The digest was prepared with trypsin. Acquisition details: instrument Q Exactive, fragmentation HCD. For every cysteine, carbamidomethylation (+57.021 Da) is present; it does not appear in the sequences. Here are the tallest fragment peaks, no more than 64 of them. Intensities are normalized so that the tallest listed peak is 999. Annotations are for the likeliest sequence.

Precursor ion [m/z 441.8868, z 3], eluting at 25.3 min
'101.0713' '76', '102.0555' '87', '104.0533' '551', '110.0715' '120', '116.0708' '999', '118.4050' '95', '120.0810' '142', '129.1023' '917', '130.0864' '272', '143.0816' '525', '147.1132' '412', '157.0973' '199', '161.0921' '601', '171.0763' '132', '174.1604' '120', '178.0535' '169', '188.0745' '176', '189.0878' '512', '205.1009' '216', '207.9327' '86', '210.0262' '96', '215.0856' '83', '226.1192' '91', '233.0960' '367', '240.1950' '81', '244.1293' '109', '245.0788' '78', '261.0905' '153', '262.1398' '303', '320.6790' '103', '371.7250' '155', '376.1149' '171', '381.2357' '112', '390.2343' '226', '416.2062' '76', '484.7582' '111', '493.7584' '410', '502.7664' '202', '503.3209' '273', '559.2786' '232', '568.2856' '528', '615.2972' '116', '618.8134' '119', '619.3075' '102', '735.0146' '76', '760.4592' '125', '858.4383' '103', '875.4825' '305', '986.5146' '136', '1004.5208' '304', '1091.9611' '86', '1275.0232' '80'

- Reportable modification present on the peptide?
  Modifications to report: none.

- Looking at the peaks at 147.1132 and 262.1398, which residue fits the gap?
  Taking the difference yields 115.0266, in agreement with aspartate (D), residue mass 115.0269.

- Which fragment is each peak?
  y1 = 147.1132, y2 = 262.1398, y3 = 390.2343, y4 = 503.3209, y6 = 760.4592, y7 = 875.4825, y8 = 1004.5208, y8++ = 502.7664, y9++ = 568.2856, y10++ = 618.8134, b2 = 189.0878, y1-H2O = 129.1023, y1-NH3 = 130.0864, y2-H2O = 244.1293, y6-H2O++ = 371.7250, y8-H2O = 986.5146, y8-H2O++ = 493.7584, y9-H2O++ = 559.2786, b2-H2O = 171.0763, a2 = 161.0921, int(TM-CO) = 205.1009, int(TM-H2O) = 215.0856, int(TM) = 233.0960, int(ED) = 245.0788, int(ME) = 261.0905, int(MED) = 376.1149, Imm-E = 102.0555, Imm-M = 104.0533

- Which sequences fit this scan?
  1. STMEDEKLKDK, 0.99